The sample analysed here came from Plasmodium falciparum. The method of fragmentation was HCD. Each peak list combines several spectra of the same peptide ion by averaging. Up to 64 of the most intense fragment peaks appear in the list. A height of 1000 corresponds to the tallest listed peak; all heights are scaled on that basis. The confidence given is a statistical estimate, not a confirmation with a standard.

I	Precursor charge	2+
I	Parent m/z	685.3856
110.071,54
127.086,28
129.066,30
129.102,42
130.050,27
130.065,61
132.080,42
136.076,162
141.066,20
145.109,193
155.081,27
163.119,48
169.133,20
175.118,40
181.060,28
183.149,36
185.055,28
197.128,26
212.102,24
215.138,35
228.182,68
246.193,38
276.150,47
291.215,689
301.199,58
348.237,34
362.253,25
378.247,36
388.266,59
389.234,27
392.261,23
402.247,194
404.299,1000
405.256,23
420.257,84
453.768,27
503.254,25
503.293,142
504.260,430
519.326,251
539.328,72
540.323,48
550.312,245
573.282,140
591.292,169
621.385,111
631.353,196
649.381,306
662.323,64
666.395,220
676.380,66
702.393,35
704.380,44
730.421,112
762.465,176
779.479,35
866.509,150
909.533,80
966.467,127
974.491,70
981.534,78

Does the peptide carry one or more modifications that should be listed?
Affirmative: an iTRAQ 4-plex tag on the N-terminus and an iTRAQ 4-plex tag on K9.

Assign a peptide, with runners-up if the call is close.
[+144.1021]-MIDSIFDIK[+144.1021] - firm

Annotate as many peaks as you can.
ion	m/z
cleaved tag	145.109
b1	276.150
y1	291.215
b2	389.234
y2	404.299
b3	504.260
y3	519.326
b4-H2O	573.282
b4	591.292
y4	666.395
precursor-H2O^2	676.380
b5	704.380
y5	779.479
y6	866.509
b7	966.467
y7	981.534

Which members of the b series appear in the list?
b1, b2, b3, b4, b5 and b7.

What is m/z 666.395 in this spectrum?
Identity of m/z 666.395: y4 - the last 4 residues (FDIK), charge 1+.

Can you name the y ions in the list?
y1, y2, y3, y4, y5, y6 and y7.